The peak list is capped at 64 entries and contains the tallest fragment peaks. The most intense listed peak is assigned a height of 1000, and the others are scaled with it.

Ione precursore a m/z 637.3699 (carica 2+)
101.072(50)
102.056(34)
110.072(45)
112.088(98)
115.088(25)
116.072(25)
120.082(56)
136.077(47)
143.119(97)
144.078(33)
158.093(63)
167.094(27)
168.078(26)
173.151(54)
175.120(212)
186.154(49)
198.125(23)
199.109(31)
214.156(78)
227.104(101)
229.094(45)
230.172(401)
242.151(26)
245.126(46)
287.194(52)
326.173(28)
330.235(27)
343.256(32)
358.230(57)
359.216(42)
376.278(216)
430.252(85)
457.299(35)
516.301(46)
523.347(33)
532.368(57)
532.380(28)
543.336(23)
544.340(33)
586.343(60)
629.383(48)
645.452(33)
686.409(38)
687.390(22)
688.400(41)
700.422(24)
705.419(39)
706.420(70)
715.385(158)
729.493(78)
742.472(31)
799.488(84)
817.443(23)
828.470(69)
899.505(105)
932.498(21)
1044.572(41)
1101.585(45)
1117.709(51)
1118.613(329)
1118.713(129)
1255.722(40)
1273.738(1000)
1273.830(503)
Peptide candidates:
* (+229.16)-GAVEELALSR: very strong, 99%
Chemical formula: C52[13C]4H97N14[15N]O18 | Matched intensity: 45% | Bonds covered: 8 of 9 | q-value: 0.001 | Protein: UDP-N-acetylmuramoylalanine--D-glutamate ligase (murD, Q0K6M2) | Residues: 490-499 | Neutral mass: 1272.725 Da | Residues the ladder does not order: L8-S9
Fragment annotation: immonium E 102.06; immonium R-NH3 112.09; y1-NH3 158.09; y1 175.12; tag ion 230.17; y2-NH3 245.13; b1 287.19; a2 330.24; b2 358.23; b3 457.30; b4 586.34; a5 687.39; y6 688.40; b5 715.39; y7 817.44; b6 828.47; b7 899.51; p 1273.74

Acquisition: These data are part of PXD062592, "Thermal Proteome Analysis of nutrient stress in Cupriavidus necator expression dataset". Organism(s): Cupriavidus necator H16. Recorded for this sample: strain: H16; material: cells. Proteins were cut into peptides with trypsin. Measurements were performed with Q Exactive as the instrument. The software merged each recognised isotope cluster into one peak at charge 1.